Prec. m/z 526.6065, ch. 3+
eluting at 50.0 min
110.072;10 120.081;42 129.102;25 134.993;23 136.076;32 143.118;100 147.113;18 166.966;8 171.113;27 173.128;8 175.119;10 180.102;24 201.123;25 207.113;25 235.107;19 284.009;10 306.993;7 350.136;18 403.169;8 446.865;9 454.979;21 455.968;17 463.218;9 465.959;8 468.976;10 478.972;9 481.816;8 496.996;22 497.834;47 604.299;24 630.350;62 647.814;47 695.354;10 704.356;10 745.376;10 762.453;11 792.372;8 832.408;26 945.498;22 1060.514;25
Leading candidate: GILSFDLSDPEKEK [very strong]
PTMs: none
Bonds covered: 9 of 13
From protein: Trafficking protein particle complex subunit 11 (TRAPPC11, Q7Z392)
Residues: 400-413
Observed mass: 1576.798 Da
Ions assigned:
110.072;10 [n/a] 120.081;42 [immonium F] 129.102;25 [y1-H2O] 134.993;23 [n/a] 136.076;32 [n/a] 143.118;100 [a2] 147.113;18 [y1] 166.966;8 [n/a] 171.113;27 [b2] 173.128;8 [LS-CO internal] 175.119;10 [n/a] 180.102;24 [n/a] 201.123;25 [LS internal] 207.113;25 [SF-CO internal] 235.107;19 [SF internal] 284.009;10 [n/a] 306.993;7 [n/a] 350.136;18 [SFD internal] 403.169;8 [n/a] 446.865;9 [n/a] 454.979;21 [n/a] 455.968;17 [n/a] 463.218;9 [LSFD internal] 465.959;8 [n/a] 468.976;10 [n/a] 478.972;9 [n/a] 481.816;8 [n/a] 496.996;22 [n/a] 497.834;47 [n/a] 604.299;24 [y10++] 630.350;62 [y5] 647.814;47 [y11++] 695.354;10 [y12-H2O++] 704.356;10 [y12++] 745.376;10 [y6] 762.453;11 [n/a] 792.372;8 [n/a] 832.408;26 [y7] 945.498;22 [y8] 1060.514;25 [y9]

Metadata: Sampled organism(s): Homo sapiens. Which fragmentation method? HCD.